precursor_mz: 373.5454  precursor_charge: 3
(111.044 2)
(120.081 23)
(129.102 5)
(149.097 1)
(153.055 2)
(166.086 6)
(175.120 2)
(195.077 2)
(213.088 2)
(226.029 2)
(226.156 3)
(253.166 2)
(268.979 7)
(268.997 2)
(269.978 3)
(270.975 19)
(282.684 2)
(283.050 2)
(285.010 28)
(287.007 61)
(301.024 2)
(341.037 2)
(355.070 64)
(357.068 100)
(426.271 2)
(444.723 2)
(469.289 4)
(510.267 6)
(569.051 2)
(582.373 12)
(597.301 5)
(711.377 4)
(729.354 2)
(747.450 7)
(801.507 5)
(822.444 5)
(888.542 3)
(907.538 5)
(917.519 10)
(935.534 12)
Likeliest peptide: EELRSPKLF (high, 90%)
Precursor error: +1.1 ppm
Share of listed intensity explained: 15%
Protein match: Serpin H1 (SERPINH1, P50454)
Residues: 374-382
Organism: Homo sapiens
Neutral mass: 1117.614 Da
Residues whose order the peaks leave open: E1-L3, R4-L8
Peaks accounted for:
120.081 → F immonium
166.086 → y1
510.267 → b4-H2O
597.301 → b5-H2O
747.450 → y6
822.444 → b7-H2O
935.534 → b8-H2O

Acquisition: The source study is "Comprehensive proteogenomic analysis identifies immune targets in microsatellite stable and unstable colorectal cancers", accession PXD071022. Sample organism: Homo sapiens. Sample conditions: material: primary tumor tissue (colon); clinical group: colorectal adenocarcinoma; extract: HLA class I peptides (W6/32 immunoprecipitation). The peptides were measured without protease digestion. The measurements were made on Orbitrap Ascend.